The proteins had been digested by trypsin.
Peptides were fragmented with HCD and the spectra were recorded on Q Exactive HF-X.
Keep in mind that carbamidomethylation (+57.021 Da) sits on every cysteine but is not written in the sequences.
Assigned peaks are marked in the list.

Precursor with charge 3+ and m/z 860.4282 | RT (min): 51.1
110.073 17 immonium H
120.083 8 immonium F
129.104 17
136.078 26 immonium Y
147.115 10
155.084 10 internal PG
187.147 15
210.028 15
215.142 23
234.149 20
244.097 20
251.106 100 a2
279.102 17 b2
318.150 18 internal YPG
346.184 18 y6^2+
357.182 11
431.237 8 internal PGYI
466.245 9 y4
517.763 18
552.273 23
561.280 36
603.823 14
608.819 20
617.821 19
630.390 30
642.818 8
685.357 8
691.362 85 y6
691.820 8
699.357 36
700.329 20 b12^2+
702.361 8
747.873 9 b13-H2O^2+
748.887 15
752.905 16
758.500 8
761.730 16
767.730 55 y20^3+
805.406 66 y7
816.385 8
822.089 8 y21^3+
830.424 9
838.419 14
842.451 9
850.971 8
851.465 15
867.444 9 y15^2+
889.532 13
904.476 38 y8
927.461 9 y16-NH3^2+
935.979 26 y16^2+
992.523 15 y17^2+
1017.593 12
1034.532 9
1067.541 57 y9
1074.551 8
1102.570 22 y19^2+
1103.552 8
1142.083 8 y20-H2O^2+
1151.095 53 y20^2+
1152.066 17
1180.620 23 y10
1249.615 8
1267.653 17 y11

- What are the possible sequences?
  DYPGYIHTVEHSIYVNPQFSGR (0.99)